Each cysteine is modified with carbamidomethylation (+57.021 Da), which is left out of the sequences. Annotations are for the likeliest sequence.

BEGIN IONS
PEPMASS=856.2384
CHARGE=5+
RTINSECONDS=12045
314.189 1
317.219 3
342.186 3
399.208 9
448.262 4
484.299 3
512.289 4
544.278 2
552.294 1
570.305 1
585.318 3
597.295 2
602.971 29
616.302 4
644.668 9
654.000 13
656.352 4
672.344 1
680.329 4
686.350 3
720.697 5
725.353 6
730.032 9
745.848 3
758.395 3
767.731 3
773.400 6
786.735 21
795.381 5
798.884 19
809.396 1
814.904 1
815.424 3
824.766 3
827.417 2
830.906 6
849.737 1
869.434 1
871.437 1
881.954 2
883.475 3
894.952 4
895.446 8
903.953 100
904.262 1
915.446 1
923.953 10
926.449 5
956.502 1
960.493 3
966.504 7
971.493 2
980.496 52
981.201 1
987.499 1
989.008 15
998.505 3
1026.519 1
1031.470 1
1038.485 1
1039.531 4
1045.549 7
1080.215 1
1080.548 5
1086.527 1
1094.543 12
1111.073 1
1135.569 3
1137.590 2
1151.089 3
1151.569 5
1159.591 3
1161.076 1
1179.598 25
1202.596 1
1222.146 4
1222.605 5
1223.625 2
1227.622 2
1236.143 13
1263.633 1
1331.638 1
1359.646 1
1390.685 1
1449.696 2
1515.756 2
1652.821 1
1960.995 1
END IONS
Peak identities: y3 317.219, y4 448.262, y5 585.318, y6 656.352, y8 883.475, y9 998.505, y10 1135.569, y11 1263.633, y13 1449.696, y13^2 725.353, y14^2 798.884, y16^2 903.953, y16^3 602.971, y17^2 960.493, y18^2 989.008, y19^2 1045.549, y20^2 1111.073, y21^2 1159.591, y21^3 773.400, y29^3 1080.215, b5 570.305, b9 869.434, b10 926.449, b11 1039.531, b12 1202.596, b13 1331.638, b15 1515.756, b16 1652.821, b17^2 895.446, b17^3 597.295, b18^2 923.953, b18^3 616.302, b19^2 980.496, b19^3 654.000, b20^3 686.350, b21^2 1094.543, b21^3 730.032, b22^2 1151.089, b22^3 767.731, b23^2 1179.598, b23^3 786.735, b24^2 1236.143, y16-18^2 894.952, b3-18 314.189, b5-18 552.294, b18-17^2 915.446, b19-18^2 971.493, b24-17^2 1227.622, internal IPM 342.186, internal GIPM 399.208, internal PMIGI 512.289, internal PLFGE 544.278
Matches:
* AFITHGGANGLYEAIHHGIPMIGIPLFGEQHDNIAHMVAK (99%)
Elemental formula: C194H294N54O52S2
Calculated monoisotopic mass: 4276.1463 Da
Matched intensity: 82%
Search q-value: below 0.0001
Source protein: UDP-glucuronosyltransferase (Ugt2b36, Q3UEP4)
Taxon: Mus musculus
Measured neutral mass: 4276.156 Da
Stretches of unproven order: A1-H5, G6-N9, A14-I15, P25-L26, G28-E29, N33-I34, V38-K40

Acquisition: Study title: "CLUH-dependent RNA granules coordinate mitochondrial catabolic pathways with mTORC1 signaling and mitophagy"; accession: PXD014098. Source species: Mus musculus. Experimental condition: material: primary hepatocytes; genotype: liver-specific Cluh knockout. Enzymatic digestion was performed using trypsin. The spectra come from Q Exactive, and fragmentation was by HCD.